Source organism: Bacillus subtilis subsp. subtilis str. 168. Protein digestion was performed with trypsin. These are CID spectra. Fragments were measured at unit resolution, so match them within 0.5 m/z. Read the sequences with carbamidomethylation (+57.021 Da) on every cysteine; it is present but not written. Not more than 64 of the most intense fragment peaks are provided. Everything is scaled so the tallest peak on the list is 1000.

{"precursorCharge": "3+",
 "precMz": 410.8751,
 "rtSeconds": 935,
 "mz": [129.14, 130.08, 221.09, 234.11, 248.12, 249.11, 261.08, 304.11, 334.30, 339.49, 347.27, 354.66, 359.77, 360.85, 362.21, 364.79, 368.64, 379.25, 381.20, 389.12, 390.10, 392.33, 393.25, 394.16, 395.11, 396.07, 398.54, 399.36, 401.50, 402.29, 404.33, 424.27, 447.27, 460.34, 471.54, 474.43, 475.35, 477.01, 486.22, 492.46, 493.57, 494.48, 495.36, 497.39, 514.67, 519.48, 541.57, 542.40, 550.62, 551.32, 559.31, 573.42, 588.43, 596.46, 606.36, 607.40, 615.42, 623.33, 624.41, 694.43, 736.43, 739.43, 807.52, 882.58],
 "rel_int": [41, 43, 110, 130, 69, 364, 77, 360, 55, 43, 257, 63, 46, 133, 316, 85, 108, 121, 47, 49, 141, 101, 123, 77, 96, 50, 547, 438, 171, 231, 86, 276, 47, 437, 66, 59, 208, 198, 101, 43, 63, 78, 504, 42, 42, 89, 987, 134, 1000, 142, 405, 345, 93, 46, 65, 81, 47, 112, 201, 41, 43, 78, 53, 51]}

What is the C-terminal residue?
Lysine, written K.

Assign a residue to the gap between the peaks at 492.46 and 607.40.
Observed 114.94, residue mass 115.03, matched to aspartate (D).

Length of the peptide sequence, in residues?
Number of residues: 10.

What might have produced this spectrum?
IQHLDEAYNK
Estimated confidence: confident

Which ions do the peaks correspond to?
{"129.14": "y1-H2O", "261.08": "y2", "304.11": "b5++", "368.64": "b6++", "379.25": "b3", "404.33": "b7++", "424.27": "y3", "474.43": "b4-H2O", "475.35": "b4-NH3", "477.01": "b8-H2O++", "486.22": "b8++ or y8-H2O++", "492.46": "b4", "495.36": "y4", "559.31": "y9++", "606.36": "y5-H2O", "607.40": "b5", "624.41": "y5", "736.43": "b6", "739.43": "y6", "807.52": "b7"}

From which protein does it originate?
Uncharacterized protein YvfG (yvfG, P71066), residues 56 to 65.

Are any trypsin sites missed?
There are none.

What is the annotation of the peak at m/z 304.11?
The m/z 304.11 peak is b5++, meaning the first 5 residues (IQHLD), charge 2+.

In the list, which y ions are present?
y2, y3, y4, y5, y6 and y9.